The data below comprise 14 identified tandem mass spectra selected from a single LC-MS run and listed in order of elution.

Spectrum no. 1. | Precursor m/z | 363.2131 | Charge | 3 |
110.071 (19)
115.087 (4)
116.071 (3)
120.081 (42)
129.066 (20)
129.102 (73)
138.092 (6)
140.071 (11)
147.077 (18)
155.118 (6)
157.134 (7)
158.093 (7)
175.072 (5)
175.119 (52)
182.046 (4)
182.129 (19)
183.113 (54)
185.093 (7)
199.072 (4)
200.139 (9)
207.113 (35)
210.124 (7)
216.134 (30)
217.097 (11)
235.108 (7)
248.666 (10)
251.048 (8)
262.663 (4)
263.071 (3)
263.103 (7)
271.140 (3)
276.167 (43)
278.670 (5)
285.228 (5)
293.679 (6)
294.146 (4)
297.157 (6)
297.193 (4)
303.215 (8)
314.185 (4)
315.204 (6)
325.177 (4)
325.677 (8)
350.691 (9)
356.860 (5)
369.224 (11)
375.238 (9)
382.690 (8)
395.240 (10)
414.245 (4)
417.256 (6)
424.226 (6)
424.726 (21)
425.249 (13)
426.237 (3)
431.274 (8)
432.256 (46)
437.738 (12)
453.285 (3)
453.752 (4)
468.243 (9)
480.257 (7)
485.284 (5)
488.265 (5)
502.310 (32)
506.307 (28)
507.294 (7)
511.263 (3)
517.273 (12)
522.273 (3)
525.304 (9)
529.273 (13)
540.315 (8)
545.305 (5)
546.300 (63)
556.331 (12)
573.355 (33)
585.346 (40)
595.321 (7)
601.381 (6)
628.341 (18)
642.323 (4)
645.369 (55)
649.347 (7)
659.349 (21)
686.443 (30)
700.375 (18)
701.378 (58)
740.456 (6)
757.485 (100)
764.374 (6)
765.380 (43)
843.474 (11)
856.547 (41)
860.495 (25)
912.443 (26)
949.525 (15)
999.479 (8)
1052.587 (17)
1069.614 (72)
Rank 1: QVSKVNGVTR [firm]
Protein: Protein Jumonji (JARID2, Q92833)
Interpreted peaks:
* 158.093 = y1-NH3
* 175.119 = y1
* 200.139 = a2
* 210.124 = b2-H2O
* 262.663 = b5-H2O++
* 271.140 = int VNG
* 276.167 = y2
* 297.157 = b3-H2O
* 297.193 = int VSK-H2O
* 314.185 = y6-H2O++
* 315.204 = int VSK
* 375.238 = y3
* 414.245 = y4-H2O
* 425.249 = b4-H2O
* 426.237 = b4-NH3
* 432.256 = y4
* 525.304 = b5-NH3
* 529.273 = y5-NH3
* 546.300 = y5
* 628.341 = y6-NH3
* 645.369 = y6
* 843.474 = y8-NH3
* 860.495 = y8
Apparently also in the isolation window: SSFDM[+15.9949]AQKR [z=3] - b2 175.072, y2 303.215, y3 431.274, y4 502.310, y5 649.347, y6 764.374

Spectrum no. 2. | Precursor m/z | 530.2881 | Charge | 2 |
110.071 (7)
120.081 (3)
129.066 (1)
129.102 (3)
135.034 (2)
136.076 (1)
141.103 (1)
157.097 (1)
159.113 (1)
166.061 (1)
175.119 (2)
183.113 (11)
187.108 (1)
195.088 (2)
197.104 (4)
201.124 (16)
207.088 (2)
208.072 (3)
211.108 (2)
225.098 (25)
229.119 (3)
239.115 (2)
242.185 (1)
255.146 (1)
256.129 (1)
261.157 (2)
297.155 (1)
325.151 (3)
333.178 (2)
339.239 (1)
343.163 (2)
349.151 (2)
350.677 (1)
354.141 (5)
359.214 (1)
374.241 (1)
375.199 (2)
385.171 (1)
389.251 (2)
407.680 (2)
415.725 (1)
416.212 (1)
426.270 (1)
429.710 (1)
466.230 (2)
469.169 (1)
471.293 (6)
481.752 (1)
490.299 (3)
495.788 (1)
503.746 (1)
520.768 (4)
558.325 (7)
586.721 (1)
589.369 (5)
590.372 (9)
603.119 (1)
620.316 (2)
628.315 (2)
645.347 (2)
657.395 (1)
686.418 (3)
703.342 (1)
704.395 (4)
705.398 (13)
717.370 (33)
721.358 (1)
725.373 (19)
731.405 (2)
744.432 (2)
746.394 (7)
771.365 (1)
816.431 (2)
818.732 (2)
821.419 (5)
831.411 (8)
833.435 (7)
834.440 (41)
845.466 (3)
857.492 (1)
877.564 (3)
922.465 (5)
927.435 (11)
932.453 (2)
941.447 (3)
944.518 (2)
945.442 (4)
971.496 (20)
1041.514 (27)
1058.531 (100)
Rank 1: EVSSVSPLKN [good]
Protein: Serine/threonine-protein phosphatase 4 regulatory subunit 2 (PPP4R2, Q9NY27)
Interpreted peaks:
* 201.124 = a2
* 211.108 = b2-H2O
* 229.119 = b2
* 261.157 = y2
* 374.241 = y3
* 385.171 = b4-H2O
* 471.293 = y4
* 558.325 = y5
* 657.395 = y6
* 744.432 = y7
Apparently also in the isolation window: SHEDSRTLL [z=2] - b2 225.098, b3 354.141, b4 469.169, y5 589.369, y6 704.395, y7 833.435

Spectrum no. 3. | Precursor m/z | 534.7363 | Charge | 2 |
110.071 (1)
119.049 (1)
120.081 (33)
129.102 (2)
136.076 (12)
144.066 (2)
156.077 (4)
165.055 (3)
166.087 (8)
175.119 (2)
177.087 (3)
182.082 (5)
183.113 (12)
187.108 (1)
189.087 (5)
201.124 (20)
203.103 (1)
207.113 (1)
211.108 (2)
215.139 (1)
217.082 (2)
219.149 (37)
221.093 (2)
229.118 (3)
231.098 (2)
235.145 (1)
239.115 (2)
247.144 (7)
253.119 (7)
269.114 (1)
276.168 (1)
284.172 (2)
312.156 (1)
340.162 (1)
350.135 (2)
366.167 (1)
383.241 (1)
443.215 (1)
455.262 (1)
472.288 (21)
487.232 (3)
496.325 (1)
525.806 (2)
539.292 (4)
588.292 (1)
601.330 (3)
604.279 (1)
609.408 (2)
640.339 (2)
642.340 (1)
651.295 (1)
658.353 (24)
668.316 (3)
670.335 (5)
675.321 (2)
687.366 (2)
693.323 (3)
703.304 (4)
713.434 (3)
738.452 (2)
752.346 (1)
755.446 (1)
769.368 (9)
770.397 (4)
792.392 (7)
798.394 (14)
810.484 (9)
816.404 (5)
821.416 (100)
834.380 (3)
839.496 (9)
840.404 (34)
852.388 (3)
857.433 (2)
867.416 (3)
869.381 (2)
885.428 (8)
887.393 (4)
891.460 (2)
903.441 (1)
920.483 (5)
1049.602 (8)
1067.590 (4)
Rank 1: DTFTHTPSY [good]
Protein: Rhophilin-2 (RHPN2, Q8IUC4)
Interpreted peaks:
* 110.071 = imm. H
* 120.081 = imm. F
* 136.076 = imm. Y
* 182.082 = y1
* 189.087 = a2
* 217.082 = b2
* 269.114 = y2
* 366.167 = y3
* 604.279 = y5
* 703.304 = b6
* 834.380 = y7-H2O
* 852.388 = y7
* 869.381 = b8-H2O
* 887.393 = b8
Apparently also in the isolation window: FVYGEPVTR [z=2] - y1 175.119, b2 247.144, y2 276.168, y4 472.288, y5 601.330, y6 658.353, b6 693.323, b7 792.392, y7 821.416, y8 920.483

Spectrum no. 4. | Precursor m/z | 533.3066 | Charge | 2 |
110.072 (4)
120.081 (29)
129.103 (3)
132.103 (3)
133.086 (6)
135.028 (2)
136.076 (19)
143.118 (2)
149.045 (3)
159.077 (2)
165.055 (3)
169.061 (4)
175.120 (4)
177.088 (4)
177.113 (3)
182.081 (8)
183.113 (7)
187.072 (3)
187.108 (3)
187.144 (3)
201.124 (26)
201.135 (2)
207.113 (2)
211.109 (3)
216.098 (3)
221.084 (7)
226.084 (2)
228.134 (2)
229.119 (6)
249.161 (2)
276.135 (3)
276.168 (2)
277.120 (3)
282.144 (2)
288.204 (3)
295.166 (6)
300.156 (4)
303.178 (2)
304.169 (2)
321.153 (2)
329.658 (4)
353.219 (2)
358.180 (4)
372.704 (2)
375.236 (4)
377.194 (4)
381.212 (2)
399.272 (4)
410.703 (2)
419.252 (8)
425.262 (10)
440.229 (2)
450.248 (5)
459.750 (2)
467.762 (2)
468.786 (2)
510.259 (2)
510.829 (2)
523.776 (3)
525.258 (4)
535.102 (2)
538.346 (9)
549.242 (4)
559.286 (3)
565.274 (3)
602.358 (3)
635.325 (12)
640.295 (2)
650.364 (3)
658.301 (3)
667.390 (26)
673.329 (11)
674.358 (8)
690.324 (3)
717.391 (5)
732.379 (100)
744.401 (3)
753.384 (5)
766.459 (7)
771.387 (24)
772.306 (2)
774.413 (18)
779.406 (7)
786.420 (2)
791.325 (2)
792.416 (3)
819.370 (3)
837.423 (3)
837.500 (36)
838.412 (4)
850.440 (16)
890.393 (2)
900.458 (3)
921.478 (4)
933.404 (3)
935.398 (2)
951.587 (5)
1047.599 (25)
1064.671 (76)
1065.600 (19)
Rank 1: EVAVEIHRL [firm]
Protein: Intermembrane lipid transfer protein VPS13D (VPS13D, Q5THJ4)
Interpreted peaks:
* 110.072 = imm. H
* 132.103 = y1
* 201.124 = a2
* 211.109 = b2-H2O
* 229.119 = b2
* 282.144 = b3-H2O
* 288.204 = y2
* 300.156 = b3
* 381.212 = b4-H2O
* 419.252 = y7++
* 425.262 = y3
* 467.762 = b8++
* 468.786 = y8++
* 510.259 = b5-H2O
* 538.346 = y4
* 650.364 = y5-NH3
* 667.390 = y5
* 766.459 = y6
* 837.500 = y7

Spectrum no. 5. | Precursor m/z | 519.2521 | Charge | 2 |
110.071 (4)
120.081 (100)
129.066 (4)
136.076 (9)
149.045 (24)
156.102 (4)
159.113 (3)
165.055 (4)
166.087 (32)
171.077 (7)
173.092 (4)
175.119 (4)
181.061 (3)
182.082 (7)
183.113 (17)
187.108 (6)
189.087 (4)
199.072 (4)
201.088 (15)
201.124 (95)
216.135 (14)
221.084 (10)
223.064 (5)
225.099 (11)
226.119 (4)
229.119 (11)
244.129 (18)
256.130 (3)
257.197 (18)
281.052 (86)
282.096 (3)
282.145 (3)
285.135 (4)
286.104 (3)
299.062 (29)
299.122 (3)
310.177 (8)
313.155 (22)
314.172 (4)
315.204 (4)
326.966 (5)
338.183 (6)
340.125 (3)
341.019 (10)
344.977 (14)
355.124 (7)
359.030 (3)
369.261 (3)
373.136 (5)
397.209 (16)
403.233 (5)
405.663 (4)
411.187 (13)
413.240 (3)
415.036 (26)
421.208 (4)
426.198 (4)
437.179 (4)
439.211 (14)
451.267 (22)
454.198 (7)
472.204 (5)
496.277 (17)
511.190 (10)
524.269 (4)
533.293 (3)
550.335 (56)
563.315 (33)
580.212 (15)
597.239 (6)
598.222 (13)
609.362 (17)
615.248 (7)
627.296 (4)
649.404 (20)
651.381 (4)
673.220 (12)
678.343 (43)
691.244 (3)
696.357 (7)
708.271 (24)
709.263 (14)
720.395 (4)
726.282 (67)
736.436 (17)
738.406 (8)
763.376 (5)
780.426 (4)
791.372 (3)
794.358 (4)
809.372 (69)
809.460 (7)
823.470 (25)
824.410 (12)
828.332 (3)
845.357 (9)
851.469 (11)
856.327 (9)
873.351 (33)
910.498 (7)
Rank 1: DIMDSSLTR [good]
Protein: Farnesyl pyrophosphate synthase (FDPS, P14324)
Interpreted peaks:
* 175.119 = y1
* 201.124 = a2
* 229.119 = b2
* 563.315 = y5
* 678.343 = y6
* 791.372 = y7-H2O
Apparently also in the isolation window: SHDNGSQFF [z=2] - y1 166.087, b2 225.099, y2 313.155, b3 340.125, b5 511.190, b6 598.222, b7 726.282, b8 873.351

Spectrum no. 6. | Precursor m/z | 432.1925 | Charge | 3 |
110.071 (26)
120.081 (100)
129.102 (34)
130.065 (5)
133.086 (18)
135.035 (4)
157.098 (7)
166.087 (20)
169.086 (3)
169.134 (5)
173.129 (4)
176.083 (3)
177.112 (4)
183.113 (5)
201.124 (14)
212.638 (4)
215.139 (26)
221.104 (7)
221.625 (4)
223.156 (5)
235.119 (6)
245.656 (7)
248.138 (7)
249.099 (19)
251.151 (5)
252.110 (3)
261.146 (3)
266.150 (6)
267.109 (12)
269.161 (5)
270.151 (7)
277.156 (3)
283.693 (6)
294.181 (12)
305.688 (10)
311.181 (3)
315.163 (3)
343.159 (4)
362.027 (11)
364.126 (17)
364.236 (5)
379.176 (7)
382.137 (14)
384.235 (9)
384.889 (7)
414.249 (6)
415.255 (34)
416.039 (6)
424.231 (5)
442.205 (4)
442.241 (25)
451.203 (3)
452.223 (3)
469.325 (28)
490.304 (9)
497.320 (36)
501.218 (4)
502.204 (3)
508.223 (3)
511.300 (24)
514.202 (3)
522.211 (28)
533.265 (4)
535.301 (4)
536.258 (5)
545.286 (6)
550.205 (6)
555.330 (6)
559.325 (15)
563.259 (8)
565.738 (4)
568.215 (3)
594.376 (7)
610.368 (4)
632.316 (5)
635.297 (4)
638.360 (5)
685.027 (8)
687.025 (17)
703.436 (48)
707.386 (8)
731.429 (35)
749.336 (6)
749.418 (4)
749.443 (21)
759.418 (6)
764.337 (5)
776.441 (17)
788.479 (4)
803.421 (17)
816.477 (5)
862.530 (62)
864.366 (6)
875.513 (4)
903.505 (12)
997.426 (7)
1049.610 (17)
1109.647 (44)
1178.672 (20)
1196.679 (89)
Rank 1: EHDWPVHNNF [firm]
Protein: Mitogen-activated protein kinase 6 (MAPK6, Q16659)
Interpreted peaks:
* 110.071 = imm. H
* 120.081 = imm. F
* 166.087 = y1
* 249.099 = b2-H2O
* 267.109 = b2
* 364.126 = b3-H2O
* 382.137 = b3
* 451.203 = b7++
* 508.223 = b8++
* 514.202 = y4-NH3
* 550.205 = b4-H2O
* 568.215 = b4
* 764.337 = b6
* 997.426 = b8-H2O

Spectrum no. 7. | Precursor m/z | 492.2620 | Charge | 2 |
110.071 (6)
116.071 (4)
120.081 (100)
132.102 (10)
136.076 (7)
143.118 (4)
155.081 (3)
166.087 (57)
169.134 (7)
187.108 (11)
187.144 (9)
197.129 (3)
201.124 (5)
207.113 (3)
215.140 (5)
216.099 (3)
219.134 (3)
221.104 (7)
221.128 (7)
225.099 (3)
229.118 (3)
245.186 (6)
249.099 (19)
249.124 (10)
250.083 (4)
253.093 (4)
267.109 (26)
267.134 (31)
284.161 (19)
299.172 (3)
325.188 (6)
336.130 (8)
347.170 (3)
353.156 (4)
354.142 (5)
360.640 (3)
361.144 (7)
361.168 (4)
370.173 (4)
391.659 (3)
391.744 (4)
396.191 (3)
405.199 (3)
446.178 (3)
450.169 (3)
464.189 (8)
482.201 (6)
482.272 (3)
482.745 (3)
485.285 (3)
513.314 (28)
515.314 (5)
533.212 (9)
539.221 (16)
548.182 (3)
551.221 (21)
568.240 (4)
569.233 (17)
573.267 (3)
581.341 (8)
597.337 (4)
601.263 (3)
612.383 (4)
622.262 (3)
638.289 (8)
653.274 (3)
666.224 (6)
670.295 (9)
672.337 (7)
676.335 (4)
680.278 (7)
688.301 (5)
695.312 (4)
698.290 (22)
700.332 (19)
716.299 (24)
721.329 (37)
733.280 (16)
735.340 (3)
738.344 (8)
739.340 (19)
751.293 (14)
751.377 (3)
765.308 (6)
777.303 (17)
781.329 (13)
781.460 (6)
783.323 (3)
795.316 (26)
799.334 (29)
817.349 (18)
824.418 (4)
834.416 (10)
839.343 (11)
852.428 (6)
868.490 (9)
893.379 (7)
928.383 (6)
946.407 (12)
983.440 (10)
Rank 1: DHSQAVTLI [good]
Protein: Nesprin-2 (SYNE2, Q8WXH0)
Interpreted peaks:
* 110.071 = imm. H
* 132.102 = y1
* 225.099 = a2
* 245.186 = y2
* 253.093 = b2
* 361.168 = b7-H2O++
* 370.173 = b7++
* 450.169 = b4-H2O
* 539.221 = b5
* 638.289 = b6
* 721.329 = b7-H2O
* 739.340 = b7
* 834.416 = b8-H2O
* 852.428 = b8
* 868.490 = y8

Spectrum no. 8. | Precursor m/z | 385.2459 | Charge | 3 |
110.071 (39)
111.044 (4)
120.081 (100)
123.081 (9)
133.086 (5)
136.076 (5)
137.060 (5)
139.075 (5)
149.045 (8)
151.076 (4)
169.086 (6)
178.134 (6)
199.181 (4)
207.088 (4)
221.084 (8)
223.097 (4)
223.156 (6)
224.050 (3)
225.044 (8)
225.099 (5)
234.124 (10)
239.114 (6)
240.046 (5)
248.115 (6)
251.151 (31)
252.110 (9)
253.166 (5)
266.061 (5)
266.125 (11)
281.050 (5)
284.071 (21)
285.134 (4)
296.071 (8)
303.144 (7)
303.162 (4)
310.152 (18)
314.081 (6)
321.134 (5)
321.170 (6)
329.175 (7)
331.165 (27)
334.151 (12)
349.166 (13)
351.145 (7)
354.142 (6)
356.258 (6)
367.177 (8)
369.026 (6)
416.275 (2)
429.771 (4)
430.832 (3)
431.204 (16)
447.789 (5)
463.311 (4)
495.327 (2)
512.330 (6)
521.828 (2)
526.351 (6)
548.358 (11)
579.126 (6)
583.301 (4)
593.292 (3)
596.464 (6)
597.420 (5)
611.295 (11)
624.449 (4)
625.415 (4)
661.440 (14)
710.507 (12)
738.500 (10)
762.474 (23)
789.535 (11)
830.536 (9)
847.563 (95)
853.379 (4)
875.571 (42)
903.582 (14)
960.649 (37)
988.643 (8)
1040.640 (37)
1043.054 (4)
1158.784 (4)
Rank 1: LHNKLRLLF [firm]
Protein: Phosphatidylinositol 4-phosphate 3-kinase C2 domain-containing subunit beta (PIK3C2B, O00750)
Interpreted peaks:
* 110.071 = imm. H
* 120.081 = imm. F
* 223.156 = a2
* 251.151 = b2
* 429.771 = b7-NH3++
* 512.330 = int NKLR
* 548.358 = y4
* 661.440 = y5
* 762.474 = b6
* 789.535 = y6
* 903.582 = y7
* 960.649 = a8
* 988.643 = b8
* 1040.640 = y8

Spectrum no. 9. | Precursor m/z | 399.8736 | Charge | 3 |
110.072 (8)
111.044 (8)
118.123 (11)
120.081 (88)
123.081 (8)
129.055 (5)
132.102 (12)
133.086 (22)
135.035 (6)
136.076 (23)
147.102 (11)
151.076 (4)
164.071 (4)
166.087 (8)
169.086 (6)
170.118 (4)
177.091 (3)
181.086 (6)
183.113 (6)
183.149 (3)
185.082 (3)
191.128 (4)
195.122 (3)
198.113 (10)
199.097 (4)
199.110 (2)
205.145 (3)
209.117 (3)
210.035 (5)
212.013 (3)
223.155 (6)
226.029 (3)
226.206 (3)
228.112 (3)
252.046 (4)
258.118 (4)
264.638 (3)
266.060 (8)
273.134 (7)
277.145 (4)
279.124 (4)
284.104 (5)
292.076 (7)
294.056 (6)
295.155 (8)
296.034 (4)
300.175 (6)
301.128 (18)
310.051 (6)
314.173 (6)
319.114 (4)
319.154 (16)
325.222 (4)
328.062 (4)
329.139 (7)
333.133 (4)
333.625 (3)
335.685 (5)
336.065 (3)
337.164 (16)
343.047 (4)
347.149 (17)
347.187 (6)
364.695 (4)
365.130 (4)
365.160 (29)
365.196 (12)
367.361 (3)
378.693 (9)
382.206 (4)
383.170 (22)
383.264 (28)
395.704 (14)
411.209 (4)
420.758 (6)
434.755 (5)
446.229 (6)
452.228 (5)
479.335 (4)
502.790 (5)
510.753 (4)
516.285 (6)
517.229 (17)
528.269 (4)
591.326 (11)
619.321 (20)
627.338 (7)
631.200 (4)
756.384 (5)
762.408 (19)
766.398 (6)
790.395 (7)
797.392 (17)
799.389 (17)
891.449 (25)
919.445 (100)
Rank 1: YHARVYEFL [firm]
Protein: 26S proteasome non-ATPase regulatory subunit 3 (PSMD3, O43242)
Interpreted peaks:
* 110.072 = imm. H
* 120.081 = imm. F
* 132.102 = y1
* 136.076 = imm. Y
* 264.638 = b4++
* 273.134 = a2
* 301.128 = b2
* 314.173 = b5++
* 395.704 = b6++
* 528.269 = b4
* 627.338 = b5
* 762.408 = a6
* 790.395 = b6
* 891.449 = a7
* 919.445 = b7

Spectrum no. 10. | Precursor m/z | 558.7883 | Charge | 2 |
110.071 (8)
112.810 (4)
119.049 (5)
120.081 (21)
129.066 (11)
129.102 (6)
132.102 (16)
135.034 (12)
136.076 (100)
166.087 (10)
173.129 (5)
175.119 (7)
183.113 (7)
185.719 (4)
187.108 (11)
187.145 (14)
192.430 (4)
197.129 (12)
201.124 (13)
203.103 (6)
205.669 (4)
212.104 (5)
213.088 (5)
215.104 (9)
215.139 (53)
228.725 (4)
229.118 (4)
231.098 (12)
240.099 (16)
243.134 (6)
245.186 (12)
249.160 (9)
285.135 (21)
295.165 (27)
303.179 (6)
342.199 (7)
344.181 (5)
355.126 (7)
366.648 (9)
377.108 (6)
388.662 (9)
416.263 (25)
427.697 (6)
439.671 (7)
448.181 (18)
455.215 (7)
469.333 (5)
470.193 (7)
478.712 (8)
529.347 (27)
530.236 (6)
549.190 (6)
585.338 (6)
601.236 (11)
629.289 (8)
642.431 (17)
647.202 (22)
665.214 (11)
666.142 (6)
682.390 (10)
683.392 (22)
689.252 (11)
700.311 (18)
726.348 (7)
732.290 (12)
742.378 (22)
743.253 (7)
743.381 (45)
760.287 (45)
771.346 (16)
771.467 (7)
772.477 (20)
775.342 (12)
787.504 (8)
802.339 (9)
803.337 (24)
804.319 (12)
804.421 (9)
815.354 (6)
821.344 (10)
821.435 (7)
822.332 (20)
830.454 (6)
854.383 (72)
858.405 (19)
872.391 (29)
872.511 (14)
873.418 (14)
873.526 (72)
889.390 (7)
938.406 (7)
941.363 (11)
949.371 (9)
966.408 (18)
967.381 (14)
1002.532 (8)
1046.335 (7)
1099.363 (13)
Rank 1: FHSNDVATLL [firm]
Protein: Rho GTPase-activating protein 19 (ARHGAP19, Q14CB8)
Interpreted peaks:
* 110.071 = imm. H
* 120.081 = imm. F
* 132.102 = y1
* 245.186 = y2
* 285.135 = b2
* 427.697 = b8-H2O++
* 601.236 = b5
* 700.311 = b6
* 771.346 = b7
* 854.383 = b8-H2O
* 872.391 = b8
Apparently also in the isolation window: EITELILQR [z=2] - y1 175.119, b2 243.134, y2 303.179, b3 344.181, y3 416.263, y4 529.347, y5 642.431

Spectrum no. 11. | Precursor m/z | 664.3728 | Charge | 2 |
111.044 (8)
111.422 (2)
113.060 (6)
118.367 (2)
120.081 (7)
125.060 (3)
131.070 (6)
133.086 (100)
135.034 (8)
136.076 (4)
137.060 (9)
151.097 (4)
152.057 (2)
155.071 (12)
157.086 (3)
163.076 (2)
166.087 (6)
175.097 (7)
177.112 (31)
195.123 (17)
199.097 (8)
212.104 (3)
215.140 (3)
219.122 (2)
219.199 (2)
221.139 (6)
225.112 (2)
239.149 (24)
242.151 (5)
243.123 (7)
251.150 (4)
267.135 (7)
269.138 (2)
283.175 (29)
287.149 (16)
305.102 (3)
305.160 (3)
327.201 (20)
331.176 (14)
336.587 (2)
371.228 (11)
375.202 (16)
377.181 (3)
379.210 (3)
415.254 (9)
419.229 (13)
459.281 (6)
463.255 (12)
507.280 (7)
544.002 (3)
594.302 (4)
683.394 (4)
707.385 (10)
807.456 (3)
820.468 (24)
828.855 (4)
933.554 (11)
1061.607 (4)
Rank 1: IHQTNLILQTF [firm]
Protein: Programmed cell death protein 10 (PDCD10, Q9BUL8)
Interpreted peaks:
* 120.081 = imm. F
* 166.087 = y1
* 251.150 = b2
* 267.135 = y2
* 377.181 = y3-H2O
* 379.210 = b3
* 594.302 = b5
* 707.385 = b6
* 820.468 = b7
* 933.554 = b8
* 1061.607 = b9

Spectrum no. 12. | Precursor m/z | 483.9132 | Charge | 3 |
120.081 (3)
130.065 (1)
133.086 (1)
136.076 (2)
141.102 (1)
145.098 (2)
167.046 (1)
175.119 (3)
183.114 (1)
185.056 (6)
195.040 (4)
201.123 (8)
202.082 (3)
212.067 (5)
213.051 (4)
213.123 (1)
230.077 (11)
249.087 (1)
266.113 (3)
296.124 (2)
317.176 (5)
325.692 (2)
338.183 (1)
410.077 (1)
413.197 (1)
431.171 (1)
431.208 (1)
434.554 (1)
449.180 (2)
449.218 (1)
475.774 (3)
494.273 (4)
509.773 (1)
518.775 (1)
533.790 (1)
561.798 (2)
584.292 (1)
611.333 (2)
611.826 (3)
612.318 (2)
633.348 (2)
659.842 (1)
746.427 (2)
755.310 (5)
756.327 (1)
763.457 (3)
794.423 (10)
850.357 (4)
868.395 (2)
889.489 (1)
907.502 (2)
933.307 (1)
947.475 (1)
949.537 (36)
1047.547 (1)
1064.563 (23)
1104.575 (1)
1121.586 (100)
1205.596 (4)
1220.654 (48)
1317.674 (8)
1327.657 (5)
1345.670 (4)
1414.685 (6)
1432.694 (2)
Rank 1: DNVGDWLRGVYR [firm]
Protein: Mitochondrial import receptor subunit TOM6 homolog (TOMM6, Q96B49)
Interpreted peaks:
* 136.076 = imm. Y
* 175.119 = y1
* 202.082 = a2
* 212.067 = b2-H2O
* 213.051 = b2-NH3
* 230.077 = b2
* 317.176 = y5-NH3++
* 325.692 = y5++
* 338.183 = y2
* 494.273 = y4
* 633.348 = y5-NH3
* 746.427 = y6-NH3
* 763.457 = y6
* 949.537 = y7
* 1047.547 = y8-NH3
* 1064.563 = y8
* 1121.586 = y9
* 1220.654 = y10
* 1317.674 = y11-NH3

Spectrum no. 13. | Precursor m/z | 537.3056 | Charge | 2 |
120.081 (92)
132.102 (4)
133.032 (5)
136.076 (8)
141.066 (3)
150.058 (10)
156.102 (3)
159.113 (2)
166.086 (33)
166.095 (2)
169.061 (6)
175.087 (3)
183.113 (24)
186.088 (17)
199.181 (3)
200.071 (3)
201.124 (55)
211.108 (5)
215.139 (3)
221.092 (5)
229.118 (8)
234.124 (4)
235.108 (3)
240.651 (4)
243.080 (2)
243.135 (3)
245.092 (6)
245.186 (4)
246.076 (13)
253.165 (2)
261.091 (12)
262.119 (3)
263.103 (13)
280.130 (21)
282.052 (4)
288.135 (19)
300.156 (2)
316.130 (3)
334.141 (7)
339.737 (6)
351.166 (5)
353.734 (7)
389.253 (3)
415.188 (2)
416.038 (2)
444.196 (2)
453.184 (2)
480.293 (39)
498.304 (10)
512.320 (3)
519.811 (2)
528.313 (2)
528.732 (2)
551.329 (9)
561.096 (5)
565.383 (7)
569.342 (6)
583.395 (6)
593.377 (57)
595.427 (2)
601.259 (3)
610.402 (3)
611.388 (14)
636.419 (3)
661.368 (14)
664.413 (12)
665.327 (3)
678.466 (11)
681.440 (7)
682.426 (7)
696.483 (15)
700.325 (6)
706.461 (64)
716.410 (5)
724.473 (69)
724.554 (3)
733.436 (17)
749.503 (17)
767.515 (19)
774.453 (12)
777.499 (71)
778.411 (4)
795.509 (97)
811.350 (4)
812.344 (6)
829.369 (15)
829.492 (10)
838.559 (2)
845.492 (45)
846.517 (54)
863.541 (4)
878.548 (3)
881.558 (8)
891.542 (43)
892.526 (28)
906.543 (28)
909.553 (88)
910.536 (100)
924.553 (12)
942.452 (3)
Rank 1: EVAIRLLEM [firm]
Protein: Kinase suppressor of Ras 1 (KSR1, Q8IVT5)
Interpreted peaks:
* 150.058 = y1
* 201.124 = a2
* 211.108 = b2-H2O
* 229.118 = b2
* 261.091 = y2-H2O
* 300.156 = b3
* 389.253 = b7-H2O++
* 512.320 = int RLLE
* 551.329 = b5-H2O
* 569.342 = b5
* 661.368 = y5
* 664.413 = b6-H2O
* 682.426 = b6
* 767.515 = a7
* 774.453 = y6
* 777.499 = b7-H2O
* 795.509 = b7
* 845.492 = y7
* 906.543 = b8-H2O
* 924.553 = b8

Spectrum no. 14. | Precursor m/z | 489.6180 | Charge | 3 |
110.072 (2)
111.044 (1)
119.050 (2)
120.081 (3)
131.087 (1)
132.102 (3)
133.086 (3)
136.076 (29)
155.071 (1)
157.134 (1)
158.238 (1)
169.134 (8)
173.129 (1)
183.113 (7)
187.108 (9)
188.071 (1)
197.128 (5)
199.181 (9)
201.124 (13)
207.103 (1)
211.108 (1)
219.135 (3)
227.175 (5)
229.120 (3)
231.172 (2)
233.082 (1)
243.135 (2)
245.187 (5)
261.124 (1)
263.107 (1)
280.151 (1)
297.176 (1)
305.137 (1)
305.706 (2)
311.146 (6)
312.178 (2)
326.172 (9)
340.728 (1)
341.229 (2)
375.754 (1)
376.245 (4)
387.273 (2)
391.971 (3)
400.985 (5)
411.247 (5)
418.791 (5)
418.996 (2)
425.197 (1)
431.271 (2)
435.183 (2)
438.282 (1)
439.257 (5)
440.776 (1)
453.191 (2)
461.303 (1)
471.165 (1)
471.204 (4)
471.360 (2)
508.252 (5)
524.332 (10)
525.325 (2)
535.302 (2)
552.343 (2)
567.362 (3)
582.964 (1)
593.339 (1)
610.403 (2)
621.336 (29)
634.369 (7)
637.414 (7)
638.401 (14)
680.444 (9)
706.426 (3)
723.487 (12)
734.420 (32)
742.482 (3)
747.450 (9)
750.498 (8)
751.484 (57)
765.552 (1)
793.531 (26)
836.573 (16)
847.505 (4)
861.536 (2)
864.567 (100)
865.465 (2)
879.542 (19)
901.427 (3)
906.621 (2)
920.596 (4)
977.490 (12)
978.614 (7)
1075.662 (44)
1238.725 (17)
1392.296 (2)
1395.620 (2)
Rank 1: EVYPVELLLVRH [firm]
Protein: Ubiquitin carboxyl-terminal hydrolase 11 (USP11, P51784)
Interpreted peaks:
* 110.072 = imm. H
* 136.076 = imm. Y
* 201.124 = a2
* 211.108 = b2-H2O
* 229.120 = b2
* 312.178 = y2
* 326.172 = int PVE
* 375.754 = y6++
* 411.247 = y3
* 431.271 = y7-H2O++
* 439.257 = int PVEL
* 524.332 = y4
* 552.343 = int PVELL
* 637.414 = y5
* 750.498 = y6
* 861.536 = y7-H2O
* 879.542 = y7
* 978.614 = y8
* 1075.662 = y9
* 1238.725 = y10

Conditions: This sample is of Homo sapiens origin. Conditions of this sample: material: primary tumor tissue (colon); clinical group: colorectal adenocarcinoma; extract: HLA class I peptides (W6/32 immunoprecipitation). Digestion protocol: none (no protease). Instrument | Orbitrap Ascend.